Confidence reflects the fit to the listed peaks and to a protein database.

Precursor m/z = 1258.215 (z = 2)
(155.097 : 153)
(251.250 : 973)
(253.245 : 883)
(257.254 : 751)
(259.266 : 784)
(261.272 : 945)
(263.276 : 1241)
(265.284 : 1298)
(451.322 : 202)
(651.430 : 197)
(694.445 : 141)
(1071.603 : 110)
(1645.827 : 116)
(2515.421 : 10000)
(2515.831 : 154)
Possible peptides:
* (tmtpro)-ILYMMDEINNPIITVK(tmtpro) (prob. 60%)
* none of these (prob. 40%)
Precursor neutral mass: 2514.415 Da
Peak identities: [(2515.421, "parent"), (451.322, "y1"), (651.430, "y3"), (694.445, "b3")]

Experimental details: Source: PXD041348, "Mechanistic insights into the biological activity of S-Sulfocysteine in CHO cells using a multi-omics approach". Taxon: Cricetulus griseus. Sample details: run type: fraction series; strain: CHO-K1 GS; material: cells; extract: tryptic peptides, high pH reversed-phase fraction; fraction: fraction 4. The peptides come from proteins digested with trypsin. The instrument used was timsTOF Pro.